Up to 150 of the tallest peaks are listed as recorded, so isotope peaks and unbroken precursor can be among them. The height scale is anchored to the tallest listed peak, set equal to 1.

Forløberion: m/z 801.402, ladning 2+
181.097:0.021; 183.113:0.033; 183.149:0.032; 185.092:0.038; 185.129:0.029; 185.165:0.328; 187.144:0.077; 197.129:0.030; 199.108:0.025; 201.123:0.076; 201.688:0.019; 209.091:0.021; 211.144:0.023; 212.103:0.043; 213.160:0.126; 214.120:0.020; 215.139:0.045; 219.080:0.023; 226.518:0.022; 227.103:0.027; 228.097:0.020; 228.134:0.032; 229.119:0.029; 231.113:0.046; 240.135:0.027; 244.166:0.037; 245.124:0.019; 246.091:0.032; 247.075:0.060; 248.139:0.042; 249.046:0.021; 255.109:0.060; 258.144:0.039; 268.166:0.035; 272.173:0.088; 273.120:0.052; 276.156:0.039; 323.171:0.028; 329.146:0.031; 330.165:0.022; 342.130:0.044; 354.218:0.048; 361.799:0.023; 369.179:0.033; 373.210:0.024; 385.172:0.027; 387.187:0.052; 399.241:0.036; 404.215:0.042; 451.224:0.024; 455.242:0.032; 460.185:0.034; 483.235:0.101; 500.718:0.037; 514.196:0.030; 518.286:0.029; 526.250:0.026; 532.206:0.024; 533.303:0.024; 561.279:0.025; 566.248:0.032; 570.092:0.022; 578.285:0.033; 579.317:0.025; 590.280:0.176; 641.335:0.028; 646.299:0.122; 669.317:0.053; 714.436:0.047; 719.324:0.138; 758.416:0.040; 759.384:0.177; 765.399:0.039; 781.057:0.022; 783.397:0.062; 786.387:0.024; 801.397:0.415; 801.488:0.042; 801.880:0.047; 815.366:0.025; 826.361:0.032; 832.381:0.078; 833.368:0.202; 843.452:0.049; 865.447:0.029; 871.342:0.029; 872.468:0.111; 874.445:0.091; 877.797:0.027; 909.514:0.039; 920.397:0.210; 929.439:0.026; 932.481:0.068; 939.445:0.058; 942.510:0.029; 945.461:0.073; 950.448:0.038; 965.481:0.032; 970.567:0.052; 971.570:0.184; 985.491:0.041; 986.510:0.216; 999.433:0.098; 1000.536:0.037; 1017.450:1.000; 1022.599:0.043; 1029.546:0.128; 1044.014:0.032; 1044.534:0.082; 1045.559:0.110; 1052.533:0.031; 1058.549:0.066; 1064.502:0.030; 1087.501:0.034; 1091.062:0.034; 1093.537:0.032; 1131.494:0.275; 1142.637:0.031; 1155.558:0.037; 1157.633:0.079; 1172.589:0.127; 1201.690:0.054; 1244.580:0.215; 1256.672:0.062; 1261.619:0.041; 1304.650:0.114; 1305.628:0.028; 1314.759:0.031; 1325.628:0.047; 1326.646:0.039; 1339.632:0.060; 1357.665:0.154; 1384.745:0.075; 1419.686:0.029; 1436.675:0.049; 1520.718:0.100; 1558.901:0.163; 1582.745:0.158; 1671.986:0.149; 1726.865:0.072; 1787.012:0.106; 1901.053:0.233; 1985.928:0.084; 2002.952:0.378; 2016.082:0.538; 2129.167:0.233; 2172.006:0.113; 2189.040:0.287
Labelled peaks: nothing assigned
Proposed sequence: unassigned

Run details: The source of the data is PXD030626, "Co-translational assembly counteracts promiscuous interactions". The biological material was derived from Saccharomyces cerevisiae. Cleavage enzyme: trypsin. Spectra were acquired on Orbitrap Fusion Lumos. These are deconvoluted peaks, so an ion of higher charge, the precursor included, can appear at its 1+ m/z.